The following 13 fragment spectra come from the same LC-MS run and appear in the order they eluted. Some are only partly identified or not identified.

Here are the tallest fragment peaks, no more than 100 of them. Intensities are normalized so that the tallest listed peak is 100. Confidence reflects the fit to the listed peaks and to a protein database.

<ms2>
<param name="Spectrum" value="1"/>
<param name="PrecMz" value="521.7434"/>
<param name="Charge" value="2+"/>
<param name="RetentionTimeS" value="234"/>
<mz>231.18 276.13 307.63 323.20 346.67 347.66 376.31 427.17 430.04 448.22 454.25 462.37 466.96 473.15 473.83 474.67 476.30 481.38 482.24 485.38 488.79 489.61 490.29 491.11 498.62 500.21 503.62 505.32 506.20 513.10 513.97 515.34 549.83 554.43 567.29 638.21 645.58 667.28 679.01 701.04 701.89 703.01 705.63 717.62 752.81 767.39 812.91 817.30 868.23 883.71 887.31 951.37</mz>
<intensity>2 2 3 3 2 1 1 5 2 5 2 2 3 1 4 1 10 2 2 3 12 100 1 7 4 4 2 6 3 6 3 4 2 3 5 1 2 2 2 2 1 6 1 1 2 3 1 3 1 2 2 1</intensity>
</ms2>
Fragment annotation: no assignments
Proposed peptide: unidentified
Neutral mass: 1041.472 Da

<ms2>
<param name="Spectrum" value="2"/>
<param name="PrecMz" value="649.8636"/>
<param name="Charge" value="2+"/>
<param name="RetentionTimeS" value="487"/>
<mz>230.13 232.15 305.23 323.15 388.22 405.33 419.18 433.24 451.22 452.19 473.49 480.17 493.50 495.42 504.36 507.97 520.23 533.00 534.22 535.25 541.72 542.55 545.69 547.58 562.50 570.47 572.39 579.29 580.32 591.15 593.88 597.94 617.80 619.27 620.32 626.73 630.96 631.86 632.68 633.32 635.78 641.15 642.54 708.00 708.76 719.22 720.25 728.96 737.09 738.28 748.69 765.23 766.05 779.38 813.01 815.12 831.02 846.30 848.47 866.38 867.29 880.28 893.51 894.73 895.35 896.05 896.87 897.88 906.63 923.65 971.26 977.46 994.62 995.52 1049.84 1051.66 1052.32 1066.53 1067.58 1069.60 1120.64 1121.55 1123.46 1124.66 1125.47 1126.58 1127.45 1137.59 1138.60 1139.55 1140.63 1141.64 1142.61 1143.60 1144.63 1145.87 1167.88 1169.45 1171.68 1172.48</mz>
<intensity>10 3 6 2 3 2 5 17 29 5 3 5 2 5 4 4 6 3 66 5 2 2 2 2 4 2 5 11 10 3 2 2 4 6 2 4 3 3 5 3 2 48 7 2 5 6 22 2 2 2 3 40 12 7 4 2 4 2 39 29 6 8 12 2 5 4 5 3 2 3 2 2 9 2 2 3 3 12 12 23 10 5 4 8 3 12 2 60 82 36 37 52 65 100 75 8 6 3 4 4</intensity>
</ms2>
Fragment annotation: no assignments
Proposed peptide: unknown
Neutral mass: 1297.713 Da

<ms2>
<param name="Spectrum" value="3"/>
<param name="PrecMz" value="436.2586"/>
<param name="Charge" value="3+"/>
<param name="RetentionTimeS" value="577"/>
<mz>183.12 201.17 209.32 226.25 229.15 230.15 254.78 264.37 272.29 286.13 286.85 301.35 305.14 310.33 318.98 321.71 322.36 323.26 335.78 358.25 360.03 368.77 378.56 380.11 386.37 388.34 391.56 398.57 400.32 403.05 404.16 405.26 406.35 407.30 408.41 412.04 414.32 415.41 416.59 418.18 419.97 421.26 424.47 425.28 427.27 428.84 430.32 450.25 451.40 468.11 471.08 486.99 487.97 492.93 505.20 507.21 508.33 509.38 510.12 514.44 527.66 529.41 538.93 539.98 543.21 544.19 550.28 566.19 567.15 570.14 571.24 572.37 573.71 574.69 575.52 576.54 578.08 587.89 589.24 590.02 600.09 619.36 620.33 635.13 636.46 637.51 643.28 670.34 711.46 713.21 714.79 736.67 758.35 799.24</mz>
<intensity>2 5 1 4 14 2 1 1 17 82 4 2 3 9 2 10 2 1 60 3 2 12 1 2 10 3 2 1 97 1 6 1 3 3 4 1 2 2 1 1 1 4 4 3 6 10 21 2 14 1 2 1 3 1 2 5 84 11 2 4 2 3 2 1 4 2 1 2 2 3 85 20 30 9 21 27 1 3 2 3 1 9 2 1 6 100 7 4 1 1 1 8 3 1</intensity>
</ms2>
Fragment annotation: no assignments
Proposed peptide: none found
Neutral mass: 1305.754 Da

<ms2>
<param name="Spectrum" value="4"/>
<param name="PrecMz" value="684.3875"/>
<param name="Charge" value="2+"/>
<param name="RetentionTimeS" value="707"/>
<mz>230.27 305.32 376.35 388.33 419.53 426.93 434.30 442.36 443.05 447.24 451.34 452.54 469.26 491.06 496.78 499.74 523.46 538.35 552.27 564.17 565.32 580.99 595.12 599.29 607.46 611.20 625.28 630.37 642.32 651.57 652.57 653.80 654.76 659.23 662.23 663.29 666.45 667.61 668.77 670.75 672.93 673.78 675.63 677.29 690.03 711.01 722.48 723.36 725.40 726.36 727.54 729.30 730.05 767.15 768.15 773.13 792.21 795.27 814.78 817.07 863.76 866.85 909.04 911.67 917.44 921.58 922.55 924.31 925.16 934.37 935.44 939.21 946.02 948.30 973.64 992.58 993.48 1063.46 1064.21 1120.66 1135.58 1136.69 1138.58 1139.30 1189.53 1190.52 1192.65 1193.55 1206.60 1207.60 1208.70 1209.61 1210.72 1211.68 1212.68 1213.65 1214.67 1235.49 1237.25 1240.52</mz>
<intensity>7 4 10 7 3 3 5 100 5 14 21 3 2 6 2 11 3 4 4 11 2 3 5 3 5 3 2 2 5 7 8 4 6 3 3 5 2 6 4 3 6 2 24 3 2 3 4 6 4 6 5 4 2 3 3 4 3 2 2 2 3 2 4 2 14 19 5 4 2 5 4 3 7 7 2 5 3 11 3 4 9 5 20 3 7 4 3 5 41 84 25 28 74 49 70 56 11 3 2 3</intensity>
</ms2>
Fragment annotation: no assignments
Proposed peptide: unassigned
Neutral mass: 1366.760 Da

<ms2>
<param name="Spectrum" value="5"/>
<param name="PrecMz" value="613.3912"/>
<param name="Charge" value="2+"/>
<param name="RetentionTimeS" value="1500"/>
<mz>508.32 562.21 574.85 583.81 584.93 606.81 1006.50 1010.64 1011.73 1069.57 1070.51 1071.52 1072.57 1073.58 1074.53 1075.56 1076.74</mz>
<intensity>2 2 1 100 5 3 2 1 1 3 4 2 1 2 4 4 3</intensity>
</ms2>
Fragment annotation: no assignments
Proposed peptide: no reliable match
Neutral mass: 1224.768 Da

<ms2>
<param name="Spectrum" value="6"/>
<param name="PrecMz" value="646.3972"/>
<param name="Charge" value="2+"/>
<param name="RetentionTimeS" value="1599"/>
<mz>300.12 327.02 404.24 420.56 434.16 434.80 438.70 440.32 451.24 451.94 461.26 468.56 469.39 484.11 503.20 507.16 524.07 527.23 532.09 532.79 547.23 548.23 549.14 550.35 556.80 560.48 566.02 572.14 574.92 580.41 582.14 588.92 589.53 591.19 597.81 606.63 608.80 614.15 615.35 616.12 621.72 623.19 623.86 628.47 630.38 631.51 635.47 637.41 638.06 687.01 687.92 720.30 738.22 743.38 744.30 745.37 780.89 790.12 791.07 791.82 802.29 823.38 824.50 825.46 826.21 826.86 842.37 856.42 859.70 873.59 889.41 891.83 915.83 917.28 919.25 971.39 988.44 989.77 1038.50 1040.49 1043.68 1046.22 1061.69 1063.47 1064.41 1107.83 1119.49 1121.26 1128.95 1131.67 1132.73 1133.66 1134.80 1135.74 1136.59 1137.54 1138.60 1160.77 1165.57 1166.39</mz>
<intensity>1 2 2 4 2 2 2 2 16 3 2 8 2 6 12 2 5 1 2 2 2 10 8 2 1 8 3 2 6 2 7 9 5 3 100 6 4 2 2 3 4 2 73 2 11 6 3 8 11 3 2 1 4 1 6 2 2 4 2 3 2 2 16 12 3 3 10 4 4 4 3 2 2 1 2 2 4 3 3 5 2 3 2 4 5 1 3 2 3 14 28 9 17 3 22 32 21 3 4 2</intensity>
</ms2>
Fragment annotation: no assignments
Proposed peptide: unidentified
Neutral mass: 1290.780 Da

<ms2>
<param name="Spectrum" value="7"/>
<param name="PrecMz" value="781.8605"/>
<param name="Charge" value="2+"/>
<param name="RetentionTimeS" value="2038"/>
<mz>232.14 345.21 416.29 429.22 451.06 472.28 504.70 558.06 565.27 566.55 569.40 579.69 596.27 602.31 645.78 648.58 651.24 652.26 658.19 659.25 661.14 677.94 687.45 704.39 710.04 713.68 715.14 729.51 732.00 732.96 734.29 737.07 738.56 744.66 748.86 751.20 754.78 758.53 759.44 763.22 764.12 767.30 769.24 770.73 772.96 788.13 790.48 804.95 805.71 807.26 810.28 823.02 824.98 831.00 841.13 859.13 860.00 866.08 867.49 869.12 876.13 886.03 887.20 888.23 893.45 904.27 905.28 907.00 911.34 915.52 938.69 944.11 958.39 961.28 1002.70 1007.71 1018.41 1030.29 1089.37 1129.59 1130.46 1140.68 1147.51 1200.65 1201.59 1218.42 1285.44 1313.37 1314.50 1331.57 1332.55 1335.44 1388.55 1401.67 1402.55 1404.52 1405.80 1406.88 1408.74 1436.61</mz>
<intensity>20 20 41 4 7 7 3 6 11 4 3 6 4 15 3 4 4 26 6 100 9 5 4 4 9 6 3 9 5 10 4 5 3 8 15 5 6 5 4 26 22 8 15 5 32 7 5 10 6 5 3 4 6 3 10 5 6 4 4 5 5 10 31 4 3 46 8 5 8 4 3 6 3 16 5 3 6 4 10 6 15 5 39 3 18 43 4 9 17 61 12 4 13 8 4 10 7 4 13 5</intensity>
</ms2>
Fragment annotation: no assignments
Proposed peptide: unidentified
Neutral mass: 1561.706 Da

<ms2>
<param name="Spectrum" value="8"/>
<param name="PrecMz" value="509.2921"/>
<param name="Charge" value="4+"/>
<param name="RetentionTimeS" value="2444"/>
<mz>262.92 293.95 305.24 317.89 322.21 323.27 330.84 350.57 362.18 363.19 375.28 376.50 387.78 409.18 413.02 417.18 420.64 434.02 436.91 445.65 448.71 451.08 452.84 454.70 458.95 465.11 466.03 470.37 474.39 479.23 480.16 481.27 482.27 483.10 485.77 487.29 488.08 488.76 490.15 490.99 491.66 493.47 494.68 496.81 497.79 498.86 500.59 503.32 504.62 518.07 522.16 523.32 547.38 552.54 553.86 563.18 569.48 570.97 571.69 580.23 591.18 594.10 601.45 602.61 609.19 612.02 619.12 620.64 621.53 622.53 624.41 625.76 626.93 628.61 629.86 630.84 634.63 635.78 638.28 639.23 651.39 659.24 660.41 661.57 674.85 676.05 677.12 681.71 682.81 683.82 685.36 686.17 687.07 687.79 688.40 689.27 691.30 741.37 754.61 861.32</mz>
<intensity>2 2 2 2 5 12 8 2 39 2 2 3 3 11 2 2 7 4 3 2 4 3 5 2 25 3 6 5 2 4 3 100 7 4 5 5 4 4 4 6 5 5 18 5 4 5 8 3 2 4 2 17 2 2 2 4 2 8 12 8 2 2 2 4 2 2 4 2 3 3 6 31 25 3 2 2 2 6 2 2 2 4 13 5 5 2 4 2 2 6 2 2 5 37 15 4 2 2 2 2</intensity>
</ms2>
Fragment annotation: no assignments
Proposed peptide: no confident match
Neutral mass: 2033.139 Da

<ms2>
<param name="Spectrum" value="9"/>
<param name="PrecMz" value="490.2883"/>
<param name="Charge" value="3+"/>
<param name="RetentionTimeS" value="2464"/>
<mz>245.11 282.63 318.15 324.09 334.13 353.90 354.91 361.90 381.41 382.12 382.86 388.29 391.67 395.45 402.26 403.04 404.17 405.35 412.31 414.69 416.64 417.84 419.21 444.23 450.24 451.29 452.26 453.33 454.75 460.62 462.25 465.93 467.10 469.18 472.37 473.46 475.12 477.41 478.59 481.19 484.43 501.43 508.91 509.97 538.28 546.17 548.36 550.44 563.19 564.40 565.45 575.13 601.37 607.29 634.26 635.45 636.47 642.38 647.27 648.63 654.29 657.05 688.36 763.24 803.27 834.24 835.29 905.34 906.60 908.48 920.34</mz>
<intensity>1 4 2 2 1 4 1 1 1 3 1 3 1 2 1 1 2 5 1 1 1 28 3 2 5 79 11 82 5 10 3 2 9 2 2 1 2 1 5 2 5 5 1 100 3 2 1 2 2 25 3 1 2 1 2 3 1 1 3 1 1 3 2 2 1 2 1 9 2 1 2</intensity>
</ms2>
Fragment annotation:
y4++ 353.90
b4++ 382.12
b5++ 417.84
y1+ 451.29
y1+ 13C 452.26
b6++ 453.33
p-H2O+++ 484.43
b7++ 509.97
y2+ 564.40
y2+ 13C 565.45
b3+ 634.26
y3+ 635.45
y3+ 13C 636.47
b4+ 763.24
b6+ 905.34
y6+ 906.60
Proposed peptide: [TMTpro]-EEAEAALK[TMTpro] (firm, 99%)
Modifications: a TMTpro tag on the N-terminus and a TMTpro tag on K8
Elemental formula: C52[13C]14H111N11[15N]4O21
Share of listed intensity explained: 74%
Neutral mass: 1467.843 Da

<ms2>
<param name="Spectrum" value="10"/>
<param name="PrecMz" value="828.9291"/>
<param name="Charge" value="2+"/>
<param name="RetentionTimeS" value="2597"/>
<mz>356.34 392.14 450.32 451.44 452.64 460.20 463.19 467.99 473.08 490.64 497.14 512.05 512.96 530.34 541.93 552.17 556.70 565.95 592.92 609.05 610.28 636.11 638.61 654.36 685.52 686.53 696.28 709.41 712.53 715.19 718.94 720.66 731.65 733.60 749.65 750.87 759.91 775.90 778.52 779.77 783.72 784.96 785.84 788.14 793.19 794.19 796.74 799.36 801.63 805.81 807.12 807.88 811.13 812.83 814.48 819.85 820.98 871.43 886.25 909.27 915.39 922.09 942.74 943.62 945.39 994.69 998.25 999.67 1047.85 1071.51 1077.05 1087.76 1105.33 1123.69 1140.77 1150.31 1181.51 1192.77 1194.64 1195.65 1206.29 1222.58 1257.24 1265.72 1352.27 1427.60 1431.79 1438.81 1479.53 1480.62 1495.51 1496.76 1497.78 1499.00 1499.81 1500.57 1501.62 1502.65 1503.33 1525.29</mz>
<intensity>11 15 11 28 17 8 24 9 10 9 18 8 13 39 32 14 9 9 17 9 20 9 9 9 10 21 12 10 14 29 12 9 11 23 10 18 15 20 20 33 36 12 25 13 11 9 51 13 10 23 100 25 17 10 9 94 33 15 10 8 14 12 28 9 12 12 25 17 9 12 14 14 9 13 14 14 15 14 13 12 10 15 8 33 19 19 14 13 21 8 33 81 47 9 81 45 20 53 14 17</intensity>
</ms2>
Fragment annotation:
b1+ 392.14
b2+ 463.19
y4+ 530.34
b3+ 610.28
p-H2O++ 819.85
y10+ 1194.64
y10+ 13C 1195.65
y11+ 1265.72
Proposed peptide: [TMTpro]-SAFTDTAEQNIR (speculative, 35%); or other (fair, 65%)
Neutral mass: 1655.844 Da

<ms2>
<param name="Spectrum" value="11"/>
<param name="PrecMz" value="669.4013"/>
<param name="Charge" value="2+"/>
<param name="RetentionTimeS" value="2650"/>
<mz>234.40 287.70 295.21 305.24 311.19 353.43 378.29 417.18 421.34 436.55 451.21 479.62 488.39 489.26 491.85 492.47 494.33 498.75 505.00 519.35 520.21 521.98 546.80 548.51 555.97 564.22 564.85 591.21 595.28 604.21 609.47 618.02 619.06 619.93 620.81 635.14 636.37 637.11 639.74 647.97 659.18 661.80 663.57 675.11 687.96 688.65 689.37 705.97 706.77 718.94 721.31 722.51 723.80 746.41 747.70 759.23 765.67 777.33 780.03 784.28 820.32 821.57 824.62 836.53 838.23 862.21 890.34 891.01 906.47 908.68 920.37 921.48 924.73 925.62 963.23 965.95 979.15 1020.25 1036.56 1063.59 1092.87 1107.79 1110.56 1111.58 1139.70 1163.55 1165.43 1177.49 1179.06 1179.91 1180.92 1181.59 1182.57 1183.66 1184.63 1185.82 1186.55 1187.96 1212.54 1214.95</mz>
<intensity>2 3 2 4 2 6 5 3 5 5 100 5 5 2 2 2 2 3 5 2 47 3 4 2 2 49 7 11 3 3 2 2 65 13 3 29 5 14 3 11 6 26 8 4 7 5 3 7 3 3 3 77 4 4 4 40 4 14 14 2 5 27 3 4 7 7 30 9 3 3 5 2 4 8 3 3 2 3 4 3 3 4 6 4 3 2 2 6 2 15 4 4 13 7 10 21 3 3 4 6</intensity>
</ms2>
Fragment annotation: no assignments
Proposed peptide: none found
Neutral mass: 1336.788 Da

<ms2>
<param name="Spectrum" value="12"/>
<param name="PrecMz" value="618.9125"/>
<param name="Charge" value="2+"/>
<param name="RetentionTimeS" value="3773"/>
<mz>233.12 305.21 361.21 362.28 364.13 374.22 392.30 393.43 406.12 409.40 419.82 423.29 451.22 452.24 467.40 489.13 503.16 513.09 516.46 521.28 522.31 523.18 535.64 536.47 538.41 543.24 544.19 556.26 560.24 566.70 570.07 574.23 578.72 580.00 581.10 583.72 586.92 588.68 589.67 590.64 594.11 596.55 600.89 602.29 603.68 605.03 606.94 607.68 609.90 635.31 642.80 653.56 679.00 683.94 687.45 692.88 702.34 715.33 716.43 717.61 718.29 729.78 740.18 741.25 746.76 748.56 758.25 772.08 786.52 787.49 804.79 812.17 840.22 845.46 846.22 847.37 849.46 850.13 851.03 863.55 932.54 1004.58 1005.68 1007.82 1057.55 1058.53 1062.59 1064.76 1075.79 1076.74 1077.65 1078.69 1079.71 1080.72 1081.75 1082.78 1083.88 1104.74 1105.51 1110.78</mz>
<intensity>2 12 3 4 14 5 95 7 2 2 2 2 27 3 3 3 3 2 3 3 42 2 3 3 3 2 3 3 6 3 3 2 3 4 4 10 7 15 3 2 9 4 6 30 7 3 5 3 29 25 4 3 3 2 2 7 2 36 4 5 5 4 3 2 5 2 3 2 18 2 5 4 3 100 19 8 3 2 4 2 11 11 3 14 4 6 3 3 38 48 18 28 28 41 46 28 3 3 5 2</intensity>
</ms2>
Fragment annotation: no assignments
Proposed peptide: unknown
Neutral mass: 1235.810 Da

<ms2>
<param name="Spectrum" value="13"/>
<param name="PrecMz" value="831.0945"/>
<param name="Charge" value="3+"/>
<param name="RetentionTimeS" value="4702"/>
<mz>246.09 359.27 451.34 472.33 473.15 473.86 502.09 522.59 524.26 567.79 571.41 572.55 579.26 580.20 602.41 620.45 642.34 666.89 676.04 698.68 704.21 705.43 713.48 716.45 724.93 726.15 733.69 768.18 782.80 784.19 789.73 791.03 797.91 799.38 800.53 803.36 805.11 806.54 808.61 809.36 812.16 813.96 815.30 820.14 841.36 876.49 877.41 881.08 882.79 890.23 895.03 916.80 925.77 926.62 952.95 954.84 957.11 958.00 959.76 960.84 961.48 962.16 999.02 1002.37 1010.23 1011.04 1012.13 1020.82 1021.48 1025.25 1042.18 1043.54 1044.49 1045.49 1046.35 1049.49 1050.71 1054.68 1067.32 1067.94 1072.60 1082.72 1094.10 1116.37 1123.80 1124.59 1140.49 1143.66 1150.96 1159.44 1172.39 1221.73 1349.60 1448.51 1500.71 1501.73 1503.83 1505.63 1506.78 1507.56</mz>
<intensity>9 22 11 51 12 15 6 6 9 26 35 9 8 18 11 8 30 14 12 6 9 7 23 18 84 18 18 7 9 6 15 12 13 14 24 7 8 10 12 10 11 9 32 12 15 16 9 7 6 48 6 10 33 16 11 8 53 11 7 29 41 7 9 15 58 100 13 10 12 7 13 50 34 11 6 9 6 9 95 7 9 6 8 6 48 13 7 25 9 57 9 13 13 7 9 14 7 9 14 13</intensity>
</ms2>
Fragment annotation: no assignments
Proposed peptide: no confident match
Neutral mass: 2490.262 Da

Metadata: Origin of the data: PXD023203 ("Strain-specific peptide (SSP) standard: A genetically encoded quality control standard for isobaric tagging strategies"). Material from Mus musculus was analysed. A TMTpro 16-plex reference sample built from liver proteomes of eight genetically divergent mouse strains serves as a standard to measure reporter-ion interference, using peptides carrying strain-specific missense variants. The same mixed standard was injected in triplicate with three acquisition methods (high-resolution MS2, SPS-MS3, real-time-search MS3), each with and without FAIMS ion mobility. Experimental condition: material: liver; mixed channels: liver from 8 mouse strains (129S1/SvImJ, A/J, C57BL/6J, CAST/EiJ, NOD/ShiLtJ, NZO/HlLtJ, PWK/PhJ, WSB/EiJ). Proteolysis: trypsin. MS instrument: Orbitrap Eclipse | fragmentation: CID. Fragment m/z values are accurate only to about 0.5.